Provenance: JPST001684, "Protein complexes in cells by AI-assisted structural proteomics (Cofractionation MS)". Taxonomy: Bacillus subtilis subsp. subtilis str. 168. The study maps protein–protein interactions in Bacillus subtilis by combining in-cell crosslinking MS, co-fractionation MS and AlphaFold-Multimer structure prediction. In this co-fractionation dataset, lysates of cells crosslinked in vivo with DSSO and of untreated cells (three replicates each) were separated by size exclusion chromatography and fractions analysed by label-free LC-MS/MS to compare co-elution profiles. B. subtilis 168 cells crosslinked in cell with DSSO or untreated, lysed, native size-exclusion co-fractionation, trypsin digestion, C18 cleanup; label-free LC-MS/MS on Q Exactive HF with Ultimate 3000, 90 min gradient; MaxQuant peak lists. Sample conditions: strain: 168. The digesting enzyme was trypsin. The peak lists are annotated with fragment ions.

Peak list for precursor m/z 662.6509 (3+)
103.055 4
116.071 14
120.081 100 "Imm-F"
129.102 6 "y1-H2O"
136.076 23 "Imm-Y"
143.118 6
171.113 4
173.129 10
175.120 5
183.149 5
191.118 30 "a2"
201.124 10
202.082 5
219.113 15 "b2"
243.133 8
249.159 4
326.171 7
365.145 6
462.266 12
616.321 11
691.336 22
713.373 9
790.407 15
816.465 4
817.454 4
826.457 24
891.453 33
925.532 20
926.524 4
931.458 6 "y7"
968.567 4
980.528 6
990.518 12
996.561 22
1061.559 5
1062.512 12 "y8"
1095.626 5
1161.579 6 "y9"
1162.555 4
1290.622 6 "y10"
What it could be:
1) FANSYLEVMNE[Methyl]RENQK - 0.15
2) FANSYLEVMNERE[Methyl]NQK - 0.15
3) FANSYLEVMNER[Methyl]ENQK - 0.10
Neutral mass: 1984.931 Da